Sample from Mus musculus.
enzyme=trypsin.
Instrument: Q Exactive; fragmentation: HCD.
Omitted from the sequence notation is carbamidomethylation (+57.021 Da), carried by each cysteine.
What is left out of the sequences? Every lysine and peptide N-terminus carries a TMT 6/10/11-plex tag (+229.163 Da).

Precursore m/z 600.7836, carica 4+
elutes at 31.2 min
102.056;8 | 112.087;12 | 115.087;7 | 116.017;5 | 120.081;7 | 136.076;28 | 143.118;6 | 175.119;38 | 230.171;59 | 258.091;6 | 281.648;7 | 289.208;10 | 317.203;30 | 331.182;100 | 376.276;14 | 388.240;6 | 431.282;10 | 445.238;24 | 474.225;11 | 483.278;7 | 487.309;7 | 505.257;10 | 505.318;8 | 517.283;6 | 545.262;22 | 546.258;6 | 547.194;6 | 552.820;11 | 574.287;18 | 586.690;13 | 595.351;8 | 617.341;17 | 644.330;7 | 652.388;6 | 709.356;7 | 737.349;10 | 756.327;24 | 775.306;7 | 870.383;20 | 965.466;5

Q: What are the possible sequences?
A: SPCYIDRDCDLDVACRR
P(correct): 0.99

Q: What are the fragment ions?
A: 175.119 [y1], 281.648 [y4^2], 331.182 [y5^2], 445.238 [y7^2], 317.203 [b1], 574.287 [b3], 737.349 [b4], 965.466 [b6], 756.327 [b10^2], 870.383 [b12^2], 474.225 [y3-NH3], 545.262 [y4-NH3], 644.330 [y5-NH3], 289.208 [a1], 709.356 [a4], 258.091 [int. PC], 547.194 [int. DRDC], 112.087 [R-NH3 immonium], 136.076 [Y immonium], 230.171 [whole tag]

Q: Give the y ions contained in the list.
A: y1, y4, y5 and y7.

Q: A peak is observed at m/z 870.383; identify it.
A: Identity of m/z 870.383: b12^2 - the first 12 residues (SPCYIDRDCDLD), charge 2+.

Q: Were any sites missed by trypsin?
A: 2 missed, following R7 and R16.